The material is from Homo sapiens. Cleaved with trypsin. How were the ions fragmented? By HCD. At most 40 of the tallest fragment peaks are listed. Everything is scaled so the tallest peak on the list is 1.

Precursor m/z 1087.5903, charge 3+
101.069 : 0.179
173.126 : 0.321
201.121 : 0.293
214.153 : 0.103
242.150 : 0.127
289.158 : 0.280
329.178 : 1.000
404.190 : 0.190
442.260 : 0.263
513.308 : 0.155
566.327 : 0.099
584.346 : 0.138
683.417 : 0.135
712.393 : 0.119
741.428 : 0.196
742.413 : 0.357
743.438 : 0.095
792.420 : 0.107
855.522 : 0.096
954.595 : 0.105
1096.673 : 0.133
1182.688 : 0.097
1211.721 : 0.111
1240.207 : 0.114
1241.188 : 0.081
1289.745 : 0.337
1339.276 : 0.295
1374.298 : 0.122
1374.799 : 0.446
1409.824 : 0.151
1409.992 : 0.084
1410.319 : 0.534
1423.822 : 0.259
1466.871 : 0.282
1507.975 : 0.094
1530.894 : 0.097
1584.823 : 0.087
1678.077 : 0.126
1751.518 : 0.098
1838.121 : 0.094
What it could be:
1. TVQIAAVVDVIRELGIC[Carbamidomethyl]PDDAAVIPIKN[Deamidated]NR (probable)
2. TVQIAAVVDVIRELGIC[Carbamidomethyl]PDDAAVIPIKNN[Deamidated]R (unlikely)
PTMs: carbamidomethylation on C17 and deamidation on N28; Formula: C142H242N40O45S; Calculated monoisotopic mass: 3259.7598 Da; Matched intensity: 47%; Bond coverage: 10 of 29; Taxon: Homo sapiens; Precursor neutral mass: 3259.749 Da; Order not fixed by the main ion series: T1-V2, V8-C17, P18-I24, P25-K27, N29-R30
Fragment matches under the best match:
101.069 : 0.179 (imm Q)
173.126 : 0.321 (a(2))
201.121 : 0.293 (b(2))
214.153 : 0.103 (int QI-28)
242.150 : 0.127 (int QI)
289.158 : 0.280 (y(2))
329.178 : 1.000 (b(3))
404.190 : 0.190 (y(3))
442.260 : 0.263 (b(4))
513.308 : 0.155 (b(5))
566.327 : 0.099 (b(6)-18)
584.346 : 0.138 (b(6))
683.417 : 0.135 (b(7))
712.393 : 0.119 (y(13)(2+))
741.428 : 0.196 (unassigned)
742.413 : 0.357 (y(6))
743.438 : 0.095 (unassigned)
792.420 : 0.107 (unassigned)
855.522 : 0.096 (unassigned)
954.595 : 0.105 (unassigned)
1096.673 : 0.133 (unassigned)
1182.688 : 0.097 (unassigned)
1211.721 : 0.111 (unassigned)
1240.207 : 0.114 (unassigned)
1241.188 : 0.081 (unassigned)
1289.745 : 0.337 (unassigned)
1339.276 : 0.295 (unassigned)
1374.298 : 0.122 (unassigned)
1374.799 : 0.446 (unassigned)
1409.824 : 0.151 (unassigned)
1409.992 : 0.084 (unassigned)
1410.319 : 0.534 (unassigned)
1423.822 : 0.259 (unassigned)
1466.871 : 0.282 (unassigned)
1507.975 : 0.094 (unassigned)
1530.894 : 0.097 (unassigned)
1584.823 : 0.087 (unassigned)
1678.077 : 0.126 (unassigned)
1751.518 : 0.098 (unassigned)
1838.121 : 0.094 (unassigned)